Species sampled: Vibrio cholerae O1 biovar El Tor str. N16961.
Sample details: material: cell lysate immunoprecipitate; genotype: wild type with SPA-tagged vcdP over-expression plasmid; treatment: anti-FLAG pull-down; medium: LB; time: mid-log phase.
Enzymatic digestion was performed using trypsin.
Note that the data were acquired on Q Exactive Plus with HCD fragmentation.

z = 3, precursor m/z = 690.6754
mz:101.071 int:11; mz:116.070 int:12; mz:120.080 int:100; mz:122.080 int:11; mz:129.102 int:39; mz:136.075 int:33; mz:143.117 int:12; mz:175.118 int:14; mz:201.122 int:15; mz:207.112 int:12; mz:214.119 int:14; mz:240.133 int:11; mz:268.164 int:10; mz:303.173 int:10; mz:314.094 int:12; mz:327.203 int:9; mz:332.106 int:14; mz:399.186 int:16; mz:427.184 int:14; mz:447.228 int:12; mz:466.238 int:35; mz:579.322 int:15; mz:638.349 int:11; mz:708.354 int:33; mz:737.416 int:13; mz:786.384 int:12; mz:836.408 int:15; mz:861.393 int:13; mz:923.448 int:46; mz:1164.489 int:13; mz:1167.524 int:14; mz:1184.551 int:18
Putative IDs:
- ESDLLSAGINFSQELYQR [probable]
PTMs: none
Elemental formula: C90H140N24O32
Calculated mass: 2069.0065 Da
Precursor error: -1.1 ppm
Bonds covered: 9 of 17
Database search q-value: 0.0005
From protein: Outer membrane protein TolC (tolC, Q9K2Y1)
Taxon: Vibrio cholerae
Marked peaks:
mz:101.071 int:11 = imm Q; mz:116.070 int:12 = unassigned; mz:120.080 int:100 = imm F; mz:122.080 int:11 = unassigned; mz:129.102 int:39 = unassigned; mz:136.075 int:33 = imm Y; mz:143.117 int:12 = unassigned; mz:175.118 int:14 = y(1); mz:201.122 int:15 = int LS; mz:207.112 int:12 = unassigned; mz:214.119 int:14 = unassigned; mz:240.133 int:11 = unassigned; mz:268.164 int:10 = unassigned; mz:303.173 int:10 = y(2); mz:314.094 int:12 = b(3)-H2O; mz:327.203 int:9 = unassigned; mz:332.106 int:14 = b(3); mz:399.186 int:16 = unassigned; mz:427.184 int:14 = b(4)-H2O; mz:447.228 int:12 = unassigned; mz:466.238 int:35 = y(3); mz:579.322 int:15 = y(4); mz:638.349 int:11 = unassigned; mz:708.354 int:33 = y(5); mz:737.416 int:13 = unassigned; mz:786.384 int:12 = unassigned; mz:836.408 int:15 = y(6); mz:861.393 int:13 = unassigned; mz:923.448 int:46 = y(7); mz:1164.489 int:13 = unassigned; mz:1167.524 int:14 = y(9)-NH3; mz:1184.551 int:18 = y(9)